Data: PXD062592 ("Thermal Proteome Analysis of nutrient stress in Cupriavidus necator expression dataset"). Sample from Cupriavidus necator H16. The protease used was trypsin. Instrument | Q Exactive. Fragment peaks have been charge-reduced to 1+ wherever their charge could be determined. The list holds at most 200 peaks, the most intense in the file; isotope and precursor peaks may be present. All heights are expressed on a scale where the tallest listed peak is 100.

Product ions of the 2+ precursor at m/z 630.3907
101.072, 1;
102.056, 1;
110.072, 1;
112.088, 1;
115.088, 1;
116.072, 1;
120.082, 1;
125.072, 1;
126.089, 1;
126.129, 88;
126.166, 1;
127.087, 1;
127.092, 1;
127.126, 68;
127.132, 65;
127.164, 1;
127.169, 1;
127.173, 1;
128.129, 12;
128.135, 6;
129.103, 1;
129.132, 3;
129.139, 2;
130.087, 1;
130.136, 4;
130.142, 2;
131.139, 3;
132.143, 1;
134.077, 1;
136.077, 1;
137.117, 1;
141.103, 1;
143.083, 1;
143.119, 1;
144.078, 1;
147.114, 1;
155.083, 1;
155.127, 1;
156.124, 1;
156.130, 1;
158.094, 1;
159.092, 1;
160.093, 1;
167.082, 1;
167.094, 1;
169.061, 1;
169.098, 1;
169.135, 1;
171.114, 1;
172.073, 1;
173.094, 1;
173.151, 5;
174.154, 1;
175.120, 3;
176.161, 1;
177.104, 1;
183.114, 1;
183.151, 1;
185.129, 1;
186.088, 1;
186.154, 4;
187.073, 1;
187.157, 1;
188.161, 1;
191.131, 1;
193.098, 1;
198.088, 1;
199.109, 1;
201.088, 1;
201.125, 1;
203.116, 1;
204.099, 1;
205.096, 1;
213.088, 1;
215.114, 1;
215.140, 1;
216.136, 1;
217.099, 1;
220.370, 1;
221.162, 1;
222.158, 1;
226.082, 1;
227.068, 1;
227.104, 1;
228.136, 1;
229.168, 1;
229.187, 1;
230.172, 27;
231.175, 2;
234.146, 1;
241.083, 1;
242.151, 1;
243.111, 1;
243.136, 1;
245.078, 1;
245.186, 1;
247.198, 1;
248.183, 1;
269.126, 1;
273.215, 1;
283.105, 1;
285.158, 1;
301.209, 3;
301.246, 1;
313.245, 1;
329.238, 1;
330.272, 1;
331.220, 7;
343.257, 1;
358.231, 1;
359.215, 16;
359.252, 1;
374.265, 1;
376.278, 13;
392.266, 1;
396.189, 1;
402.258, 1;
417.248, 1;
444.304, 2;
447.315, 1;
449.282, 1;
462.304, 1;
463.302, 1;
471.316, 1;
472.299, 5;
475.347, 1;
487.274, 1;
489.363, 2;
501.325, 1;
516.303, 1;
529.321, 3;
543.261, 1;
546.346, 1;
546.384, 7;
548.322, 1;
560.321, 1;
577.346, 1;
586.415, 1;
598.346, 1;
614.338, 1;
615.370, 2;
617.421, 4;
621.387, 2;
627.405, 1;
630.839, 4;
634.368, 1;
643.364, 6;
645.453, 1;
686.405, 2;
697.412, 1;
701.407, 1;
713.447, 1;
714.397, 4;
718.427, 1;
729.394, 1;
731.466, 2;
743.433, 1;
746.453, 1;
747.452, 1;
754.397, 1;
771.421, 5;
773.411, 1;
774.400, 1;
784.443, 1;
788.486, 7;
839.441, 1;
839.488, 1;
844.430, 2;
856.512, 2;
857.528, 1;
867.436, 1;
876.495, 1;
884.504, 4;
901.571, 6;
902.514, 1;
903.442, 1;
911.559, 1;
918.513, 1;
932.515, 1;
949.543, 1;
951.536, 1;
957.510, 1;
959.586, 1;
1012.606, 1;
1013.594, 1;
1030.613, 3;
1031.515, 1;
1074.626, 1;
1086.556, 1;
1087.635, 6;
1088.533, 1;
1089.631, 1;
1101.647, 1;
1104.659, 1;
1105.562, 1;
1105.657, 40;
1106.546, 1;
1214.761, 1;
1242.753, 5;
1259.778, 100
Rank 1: (+229.16)-ELGNAGLK(+229.16) (0.99)
Modifications: a TMT 6/10/11-plex tag on the N-terminus and a TMT 6/10/11-plex tag on K8
Calculated monoisotopic mass: 1258.7651 Da
Explained intensity: 78%
Cleavages seen: 7 of 7
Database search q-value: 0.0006
Residues the ladder does not order: none
Fragment matches:
parent 1259.778
tag reporter 126.129
tag reporter 127.126
tag reporter 127.132
intact tag 230.172
b1 359.215
y1 376.278
tag reporter 128.129
y6 788.486
a1 331.220
y3 546.384
y7 901.571
b4 643.364
tag reporter 128.135
b2 472.299
b6 771.421
b7 884.504
b5 714.397
y4 617.421
tag reporter 130.136
tag reporter 131.139
b3 529.321
tag reporter 129.132
a2 444.304
y2 489.363
y5 731.466
parent-H2O(2+) 621.387
tag reporter 130.142
a4 615.370
tag reporter 129.139
a7 856.512
intact tag 13C 231.175
a5 686.405
E immonium 102.056
y1-NH3 359.252
a6 743.433
int. LGN 285.158
int. GNA 243.111
a3 501.325
b6-NH3 754.397
int. AGL 242.151
tag reporter 13C 132.143